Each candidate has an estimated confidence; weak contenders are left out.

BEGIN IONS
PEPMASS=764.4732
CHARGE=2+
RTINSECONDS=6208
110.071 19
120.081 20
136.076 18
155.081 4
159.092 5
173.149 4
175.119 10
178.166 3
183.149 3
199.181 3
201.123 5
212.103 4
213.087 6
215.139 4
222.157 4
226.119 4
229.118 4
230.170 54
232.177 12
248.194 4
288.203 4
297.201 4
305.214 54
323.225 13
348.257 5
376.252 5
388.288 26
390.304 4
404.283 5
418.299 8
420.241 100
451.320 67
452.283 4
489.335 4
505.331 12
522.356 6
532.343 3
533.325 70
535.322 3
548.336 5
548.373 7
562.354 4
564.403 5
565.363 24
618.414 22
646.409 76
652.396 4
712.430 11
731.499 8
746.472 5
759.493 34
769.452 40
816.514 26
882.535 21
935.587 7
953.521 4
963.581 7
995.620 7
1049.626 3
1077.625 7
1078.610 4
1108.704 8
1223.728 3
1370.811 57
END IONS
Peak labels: [(451.320, "y1"), (565.363, "y2"), (712.430, "y3"), (769.452, "y4"), (882.535, "y5"), (995.620, "y6"), (1108.704, "y7"), (420.241, "b1"), (533.325, "b2"), (646.409, "b3"), (759.493, "b4"), (816.514, "b5"), (963.581, "b6"), (1077.625, "b7"), (548.336, "y2-NH3"), (505.331, "a2"), (618.414, "a3"), (731.499, "a4"), (935.587, "a6"), (1049.626, "a7"), (120.081, "immonium F"), (305.214, "intact tag")]
Suggested sequence: [TMTpro]-DLLLGFNK[TMTpro]
Certainty: 0.99
Elemental formula: C59[13C]14H120N12[15N]4O18
Theoretical neutral mass: 1526.9318 Da
Mass error: +0.1 ppm
Intensity explained: 64%
Backbone bonds with an ion: 7 of 7
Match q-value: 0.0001
Source protein: Integral membrane protein 2A (Itm2a, Q61500)
Residues whose order the peaks leave open: none

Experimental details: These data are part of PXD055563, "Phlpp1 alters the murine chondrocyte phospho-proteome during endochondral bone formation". Sample origin: Mus musculus. Experimental condition: material: chondrocytes; extract: total protein (unenriched); fraction: 07. The proteins underwent trypsin digestion. Instrument used: Orbitrap Fusion Lumos.